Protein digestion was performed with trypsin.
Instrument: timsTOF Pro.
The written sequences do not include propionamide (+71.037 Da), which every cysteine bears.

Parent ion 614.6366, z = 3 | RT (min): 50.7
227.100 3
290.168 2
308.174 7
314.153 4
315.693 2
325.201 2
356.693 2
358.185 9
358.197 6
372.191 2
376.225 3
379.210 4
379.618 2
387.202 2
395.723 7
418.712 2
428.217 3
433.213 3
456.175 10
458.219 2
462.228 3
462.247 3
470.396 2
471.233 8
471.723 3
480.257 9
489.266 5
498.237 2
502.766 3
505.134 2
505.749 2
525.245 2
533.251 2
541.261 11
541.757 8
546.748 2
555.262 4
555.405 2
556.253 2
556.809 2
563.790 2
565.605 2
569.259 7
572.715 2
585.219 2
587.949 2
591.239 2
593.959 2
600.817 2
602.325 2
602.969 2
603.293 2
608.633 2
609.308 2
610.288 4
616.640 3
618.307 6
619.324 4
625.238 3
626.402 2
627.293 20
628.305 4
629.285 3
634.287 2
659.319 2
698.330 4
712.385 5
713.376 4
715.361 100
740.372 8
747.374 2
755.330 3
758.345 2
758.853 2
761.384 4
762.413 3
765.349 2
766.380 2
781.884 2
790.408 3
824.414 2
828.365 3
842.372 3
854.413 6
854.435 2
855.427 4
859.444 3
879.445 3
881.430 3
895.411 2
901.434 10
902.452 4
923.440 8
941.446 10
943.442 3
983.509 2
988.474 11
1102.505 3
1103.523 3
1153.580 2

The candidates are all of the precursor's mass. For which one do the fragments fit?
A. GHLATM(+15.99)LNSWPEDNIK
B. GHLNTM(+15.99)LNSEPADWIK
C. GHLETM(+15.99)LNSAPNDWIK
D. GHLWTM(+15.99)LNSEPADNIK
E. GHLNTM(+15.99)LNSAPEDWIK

A fits best. Compare the matched b and y ions: 17 for A, 2 for B, 2 for C, 5 for D and 2 for E.

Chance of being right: 99%
Matched peaks: [(715.361, "y6"), (627.293, "b6"), (988.474, "y8"), (901.434, "y7"), (941.446, "b9"), (456.175, "int(PEDN)"), (480.257, "b5"), (358.185, "y6^2"), (471.233, "b9^2"), (740.372, "b7"), (923.440, "b9-H2O"), (569.259, "int(PEDNI)"), (308.174, "b3"), (618.307, "y5"), (854.413, "b8"), (712.385, "a7"), (489.266, "y4"), (314.153, "b6^2"), (379.210, "b4"), (698.330, "y6-NH3"), (555.262, "b10-H2O^2"), (433.213, "int(LATM(+15.99))"), (1102.505, "y9"), (462.228, "b9-H2O^2"), (462.247, "b5-H2O"), (758.853, "y13-H2O^2"), (418.712, "b8-H2O^2"), (608.633, "precursor-H2O^3"), (824.414, "y14^2")]